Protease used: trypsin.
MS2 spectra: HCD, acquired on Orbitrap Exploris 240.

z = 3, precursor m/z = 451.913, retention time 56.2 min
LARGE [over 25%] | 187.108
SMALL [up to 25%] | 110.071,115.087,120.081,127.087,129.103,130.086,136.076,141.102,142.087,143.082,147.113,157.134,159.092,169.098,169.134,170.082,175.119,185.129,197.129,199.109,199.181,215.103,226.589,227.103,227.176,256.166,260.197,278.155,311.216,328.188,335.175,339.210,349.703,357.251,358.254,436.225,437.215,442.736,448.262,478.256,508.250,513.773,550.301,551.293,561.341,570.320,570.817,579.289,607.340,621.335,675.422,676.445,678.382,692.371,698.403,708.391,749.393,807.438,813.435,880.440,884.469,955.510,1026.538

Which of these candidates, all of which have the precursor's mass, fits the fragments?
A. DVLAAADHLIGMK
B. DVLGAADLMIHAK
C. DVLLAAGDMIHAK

Which one? A, DVLAAADHLIGMK. b and y ion matches: 17 for A, 6 for B and 6 for C.

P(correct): 99%
Fragment annotation: 147.113 is y1, 278.155 is y2, 335.175 is y3, 448.262 is y4, 561.341 is y5, 698.403 is y6, 349.703 is y6++, 813.435 is y7, 884.469 is y8, 442.736 is y8++, 955.510 is y9, 478.256 is y9++, 1026.538 is y10, 513.773 is y10++, 570.320 is y11++, 215.103 is b2, 328.188 is b3, 129.103 is y1-H2O, 130.086 is y1-NH3, 187.108 is a2, 115.087 is internal-AA-CO, 143.082 is internal-AA, 157.134 is internal-LA-CO, 185.129 is internal-LA, 199.181 is internal-LI-CO, 227.176 is internal-LI, 256.166 is internal-LAA, 437.215 is internal-ADHL, 110.071 is imm H